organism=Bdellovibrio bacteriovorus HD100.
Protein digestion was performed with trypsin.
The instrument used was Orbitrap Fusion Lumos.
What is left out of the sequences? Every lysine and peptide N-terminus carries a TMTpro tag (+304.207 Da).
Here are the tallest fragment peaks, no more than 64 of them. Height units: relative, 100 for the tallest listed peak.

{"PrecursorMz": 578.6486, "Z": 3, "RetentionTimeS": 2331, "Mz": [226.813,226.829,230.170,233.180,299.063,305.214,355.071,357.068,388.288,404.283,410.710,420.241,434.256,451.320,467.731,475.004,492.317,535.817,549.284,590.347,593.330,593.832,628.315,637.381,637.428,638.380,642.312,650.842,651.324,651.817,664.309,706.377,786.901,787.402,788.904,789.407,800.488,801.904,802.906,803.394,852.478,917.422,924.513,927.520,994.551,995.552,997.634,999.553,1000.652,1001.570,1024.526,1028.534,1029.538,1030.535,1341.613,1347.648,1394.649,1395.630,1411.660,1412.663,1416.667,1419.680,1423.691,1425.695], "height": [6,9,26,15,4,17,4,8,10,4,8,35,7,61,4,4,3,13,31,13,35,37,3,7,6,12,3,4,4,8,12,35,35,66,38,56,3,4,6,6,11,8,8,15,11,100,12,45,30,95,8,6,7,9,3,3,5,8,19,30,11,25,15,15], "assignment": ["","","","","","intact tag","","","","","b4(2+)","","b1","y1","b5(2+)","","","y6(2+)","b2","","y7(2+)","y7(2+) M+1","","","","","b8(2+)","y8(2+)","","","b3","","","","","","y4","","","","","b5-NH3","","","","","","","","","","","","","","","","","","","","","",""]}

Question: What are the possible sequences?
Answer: EDDRNYSVK
Probability correct: 99%

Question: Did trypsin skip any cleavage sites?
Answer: 1 skipped, after R4.

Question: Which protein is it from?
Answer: BLUF domain-containing protein (Bd0763, Q6MPS8), residues 69 to 77.

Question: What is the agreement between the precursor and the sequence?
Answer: The calculated m/z is 578.6486, so the error is -0.1 ppm.